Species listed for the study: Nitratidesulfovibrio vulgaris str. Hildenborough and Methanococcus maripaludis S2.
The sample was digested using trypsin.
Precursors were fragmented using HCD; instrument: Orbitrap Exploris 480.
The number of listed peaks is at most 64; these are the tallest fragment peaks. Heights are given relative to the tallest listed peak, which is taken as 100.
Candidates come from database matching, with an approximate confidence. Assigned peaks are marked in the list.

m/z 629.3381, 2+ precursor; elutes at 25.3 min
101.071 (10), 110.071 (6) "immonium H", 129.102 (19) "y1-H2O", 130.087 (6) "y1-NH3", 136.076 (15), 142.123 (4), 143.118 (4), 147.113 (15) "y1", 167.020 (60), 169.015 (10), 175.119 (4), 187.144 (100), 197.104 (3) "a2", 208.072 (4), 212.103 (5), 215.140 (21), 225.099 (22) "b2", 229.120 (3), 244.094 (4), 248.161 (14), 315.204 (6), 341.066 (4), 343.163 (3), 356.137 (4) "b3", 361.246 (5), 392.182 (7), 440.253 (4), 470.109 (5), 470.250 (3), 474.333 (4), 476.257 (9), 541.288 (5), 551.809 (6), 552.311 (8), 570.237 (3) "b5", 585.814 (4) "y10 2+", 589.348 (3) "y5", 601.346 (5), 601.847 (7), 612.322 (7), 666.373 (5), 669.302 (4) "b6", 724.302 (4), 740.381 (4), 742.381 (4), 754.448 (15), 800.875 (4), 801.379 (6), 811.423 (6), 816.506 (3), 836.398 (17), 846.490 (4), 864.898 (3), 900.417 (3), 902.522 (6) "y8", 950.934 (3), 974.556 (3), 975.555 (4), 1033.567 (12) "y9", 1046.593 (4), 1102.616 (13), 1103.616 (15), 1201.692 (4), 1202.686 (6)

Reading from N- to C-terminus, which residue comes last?
Lysine [K].

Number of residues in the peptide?
11 residues long.

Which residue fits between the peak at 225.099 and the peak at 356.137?
gap=131.038; residue=methionine (M); residue mass=131.040

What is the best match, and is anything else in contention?
SHMDVVIESLK [90%]

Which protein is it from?
Conserved archaeal protein (MMP0979, Q6LYL2, Methanococcus maripaludis), residues 139 to 149.

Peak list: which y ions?
y1, y5, y8, y9 and y10.

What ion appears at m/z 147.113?
m/z 147.113 is due to y1, that is, the last residue (K), charge 1+.